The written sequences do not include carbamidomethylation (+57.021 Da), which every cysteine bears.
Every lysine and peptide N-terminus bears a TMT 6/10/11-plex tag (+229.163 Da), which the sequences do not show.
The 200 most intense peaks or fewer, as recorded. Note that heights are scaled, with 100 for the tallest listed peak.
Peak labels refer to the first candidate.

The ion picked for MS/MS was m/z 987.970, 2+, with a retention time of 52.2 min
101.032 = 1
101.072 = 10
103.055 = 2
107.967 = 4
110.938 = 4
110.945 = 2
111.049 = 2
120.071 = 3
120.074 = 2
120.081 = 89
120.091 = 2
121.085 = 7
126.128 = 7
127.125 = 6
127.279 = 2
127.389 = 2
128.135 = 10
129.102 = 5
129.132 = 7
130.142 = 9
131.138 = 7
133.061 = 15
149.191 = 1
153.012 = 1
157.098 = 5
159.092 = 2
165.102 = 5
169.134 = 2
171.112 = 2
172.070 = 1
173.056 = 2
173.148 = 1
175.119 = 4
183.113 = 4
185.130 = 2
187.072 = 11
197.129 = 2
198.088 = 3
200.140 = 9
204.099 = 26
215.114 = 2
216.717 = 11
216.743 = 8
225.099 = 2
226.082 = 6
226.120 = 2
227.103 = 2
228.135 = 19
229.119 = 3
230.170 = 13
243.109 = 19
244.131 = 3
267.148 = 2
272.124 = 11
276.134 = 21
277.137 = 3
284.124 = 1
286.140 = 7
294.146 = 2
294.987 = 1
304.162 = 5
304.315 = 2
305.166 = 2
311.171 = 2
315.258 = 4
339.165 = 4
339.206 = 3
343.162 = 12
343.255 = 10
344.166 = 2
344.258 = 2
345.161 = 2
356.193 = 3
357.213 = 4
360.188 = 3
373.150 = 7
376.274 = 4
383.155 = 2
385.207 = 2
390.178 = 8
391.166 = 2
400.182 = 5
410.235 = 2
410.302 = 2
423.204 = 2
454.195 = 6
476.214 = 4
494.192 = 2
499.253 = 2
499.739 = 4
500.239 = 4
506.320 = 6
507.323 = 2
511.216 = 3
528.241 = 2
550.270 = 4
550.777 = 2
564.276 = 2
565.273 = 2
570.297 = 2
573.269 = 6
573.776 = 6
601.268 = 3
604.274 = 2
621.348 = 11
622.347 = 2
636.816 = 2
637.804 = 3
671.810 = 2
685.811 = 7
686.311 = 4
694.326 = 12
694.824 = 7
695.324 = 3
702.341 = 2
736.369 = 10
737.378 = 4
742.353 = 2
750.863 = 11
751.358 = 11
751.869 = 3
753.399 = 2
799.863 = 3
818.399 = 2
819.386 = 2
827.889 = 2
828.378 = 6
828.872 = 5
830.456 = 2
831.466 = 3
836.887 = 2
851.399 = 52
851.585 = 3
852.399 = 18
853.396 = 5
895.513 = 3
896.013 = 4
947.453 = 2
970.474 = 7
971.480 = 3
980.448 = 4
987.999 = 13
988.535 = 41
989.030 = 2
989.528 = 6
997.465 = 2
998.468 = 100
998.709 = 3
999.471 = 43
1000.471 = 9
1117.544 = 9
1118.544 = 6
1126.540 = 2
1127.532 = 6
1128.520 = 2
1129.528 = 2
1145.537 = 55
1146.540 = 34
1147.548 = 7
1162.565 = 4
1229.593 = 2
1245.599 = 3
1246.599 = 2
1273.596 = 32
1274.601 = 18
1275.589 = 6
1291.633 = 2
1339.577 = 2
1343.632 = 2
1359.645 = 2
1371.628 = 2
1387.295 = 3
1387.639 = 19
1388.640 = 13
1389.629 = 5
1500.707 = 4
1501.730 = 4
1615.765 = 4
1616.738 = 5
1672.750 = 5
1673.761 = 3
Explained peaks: 133.061 [y1 +N] | 204.099 [y2 +A] | 360.188 [y4 +GV] | 702.341 [y7 +NLD] | 343.255 [b1 +I] | 506.320 [b2 +Y] | 621.348 [b3 +D] | 736.369 [b4 +D] | 851.399 [b5 +D] | 998.468 [b6 +F] | 1145.537 [b7 +F] | 1273.596 [b8 +Q] | 1387.639 [b9 +N] | 187.072 [y2-NH3] | 286.140 [y3-NH3] | 343.162 [y4-NH3] | 1127.532 [b7-H2O] | 315.258 [a1] | 970.474 [a6] | 1117.544 [a7] | 1245.599 [a8] | 1359.645 [a9] | 129.102 [internal-GV-CO] | 157.098 [internal-GV] | 171.112 [internal-VA] | 173.056 [internal-DG] | 200.140 [internal-NL-CO] | 215.114 [internal-QN-CO] | 228.135 [internal-NL] | 229.119 [internal-LD] | 243.109 [internal-QN] | 272.124 [internal-DGV] | 276.134 [internal-FQ] | 356.193 [internal-QNL] | 385.207 [internal-LDGV] | 390.178 [internal-FQN] | 400.182 [internal-NLDG] | 423.204 [internal-FFQ] | 101.072 [Imm-Q] | 120.081 [Imm-F] | 230.170 [tag ion] | 126.128 [reporter ion] | 127.125 [reporter ion] | 128.135 [reporter ion] | 129.132 [reporter ion] | 130.142 [reporter ion] | 131.138 [reporter ion] | 121.085 [Imm-F 13C] | 277.137 [internal-FQ 13C] | 344.166 [y4-NH3 13C] | 344.258 [b1 13C] | 507.323 [b2 13C] | 622.347 [b3 13C] | 737.378 [b4 13C] | 852.399 [b5 13C] | 853.396 [b5 13C2] | 971.480 [a6 13C] | 999.471 [b6 13C] | 1000.471 [b6 13C2] | 1118.544 [a7 13C] | 1146.540 [b7 13C] | 1147.548 [b7 13C2] | 1246.599 [a8 13C] | 1274.601 [b8 13C] | 1388.640 [b9 13C]
Leading candidate: IYDDDFFQNLDGVAN
Certainty: almost certain
Elemental formula: C86[13C]4H128N19[15N]O30; Theoretical neutral mass: 1973.9210 Da; Share of listed intensity explained: 67%; Backbone bonds with an ion: 12 of 14; From protein: Ubiquitin-like modifier-activating enzyme 1 (Uba1, Q5U300); Position in protein: 559-573

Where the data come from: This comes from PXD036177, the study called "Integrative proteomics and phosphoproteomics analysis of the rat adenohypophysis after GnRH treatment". The sample analysed here came from Rattus norvegicus. Recorded for this sample: material: adenohypophysis; multiplexed conditions: negative control and GnRH (gonadorelin) treated. Cleaved with trypsin. Instrument and fragmentation method: Q Exactive HF, HCD.